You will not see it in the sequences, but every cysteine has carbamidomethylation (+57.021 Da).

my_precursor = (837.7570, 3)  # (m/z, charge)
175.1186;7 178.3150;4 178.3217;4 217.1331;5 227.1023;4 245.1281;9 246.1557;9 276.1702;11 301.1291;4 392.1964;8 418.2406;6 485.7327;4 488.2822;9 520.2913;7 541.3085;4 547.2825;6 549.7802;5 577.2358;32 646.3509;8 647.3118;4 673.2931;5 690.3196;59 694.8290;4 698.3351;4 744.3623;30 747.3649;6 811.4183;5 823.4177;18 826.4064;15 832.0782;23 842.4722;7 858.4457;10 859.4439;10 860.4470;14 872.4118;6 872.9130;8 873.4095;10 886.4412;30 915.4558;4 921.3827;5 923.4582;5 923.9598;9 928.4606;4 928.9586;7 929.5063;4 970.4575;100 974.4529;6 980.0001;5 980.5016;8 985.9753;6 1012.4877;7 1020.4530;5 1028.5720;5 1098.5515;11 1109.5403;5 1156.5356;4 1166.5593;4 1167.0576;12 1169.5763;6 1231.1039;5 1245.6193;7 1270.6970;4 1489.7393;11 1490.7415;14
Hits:
- (+43.01)-LLRDDRYEVYGLDIGSDAIER - unlikely
Neutral mass: 2510.249 Da
Ions assigned: {"175.1186": "y_1+", "488.2822": "y_4+", "541.3085": "b_4+", "747.3649": "y_7+", "826.4064": "b_13++", "832.0782": "precursor-NH3+++", "860.4470": "y_8+", "928.4606": "y_16++", "928.9586": "y_16++ 13C", "985.9753": "y_17++", "1012.4877": "b_17++", "1169.5763": "y_20-NH3++"}

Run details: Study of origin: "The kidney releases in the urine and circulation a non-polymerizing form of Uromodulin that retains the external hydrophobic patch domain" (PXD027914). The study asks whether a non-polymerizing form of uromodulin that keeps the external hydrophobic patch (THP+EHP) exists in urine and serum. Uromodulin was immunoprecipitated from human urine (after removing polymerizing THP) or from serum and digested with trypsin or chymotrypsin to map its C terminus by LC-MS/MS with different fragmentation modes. The sample: organism: Homo sapiens; method: Orbitrap Fusion Lumos, trypsin digest, EThcD. Digestion protease: trypsin. Dissociation method: HCD.